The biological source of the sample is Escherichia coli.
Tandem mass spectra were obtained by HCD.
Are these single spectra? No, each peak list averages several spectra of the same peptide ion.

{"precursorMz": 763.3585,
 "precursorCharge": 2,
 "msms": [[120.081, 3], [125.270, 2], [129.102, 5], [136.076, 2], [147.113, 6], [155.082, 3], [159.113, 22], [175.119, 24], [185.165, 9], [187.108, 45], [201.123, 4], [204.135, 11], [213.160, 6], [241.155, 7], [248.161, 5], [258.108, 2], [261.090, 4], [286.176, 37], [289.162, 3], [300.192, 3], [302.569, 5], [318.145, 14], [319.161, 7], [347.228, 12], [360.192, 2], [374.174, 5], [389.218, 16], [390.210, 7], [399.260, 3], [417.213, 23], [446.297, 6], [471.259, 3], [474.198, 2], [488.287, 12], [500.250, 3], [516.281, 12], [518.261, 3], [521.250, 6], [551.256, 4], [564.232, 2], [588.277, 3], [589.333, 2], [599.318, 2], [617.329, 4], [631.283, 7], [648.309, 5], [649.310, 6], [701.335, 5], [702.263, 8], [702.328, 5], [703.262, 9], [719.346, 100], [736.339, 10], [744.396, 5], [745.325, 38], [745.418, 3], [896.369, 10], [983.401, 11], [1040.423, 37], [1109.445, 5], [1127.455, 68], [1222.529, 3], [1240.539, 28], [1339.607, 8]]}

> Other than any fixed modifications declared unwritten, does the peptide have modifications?
Yes, it carries carbamidomethylation on C8.

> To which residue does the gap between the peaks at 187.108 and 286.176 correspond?
The separation is 99.068, consistent with valine (V) at residue mass 99.068.

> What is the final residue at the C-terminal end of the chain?
Arginine (R).

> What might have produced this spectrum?
SVVLSGSC[Carbamidomethyl]SQMTNR
Assignment confidence: confident

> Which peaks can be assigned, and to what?
mz,ion
159.113,a2
175.119,y1
185.165,internal VL-CO
187.108,b2
201.123,internal LS
213.160,internal VL
286.176,b3
289.162,y2
300.192,internal VLS
390.210,y3
399.260,b4
521.250,y4
564.232,y10++
649.310,y5
736.339,y6
896.369,y7
983.401,y8
1040.423,y9
1109.445,y10-H2O
1127.455,y10
1222.529,y11-H2O
1240.539,y11
1339.607,y12

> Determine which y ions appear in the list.
y1, y2, y3, y4, y5, y6, y7, y8, y9, y10, y11 and y12.

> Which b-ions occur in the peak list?
b2, b3 and b4.

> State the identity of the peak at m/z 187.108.
It is b2 at m/z 187.108: the first 2 residues (SV), charge 1+.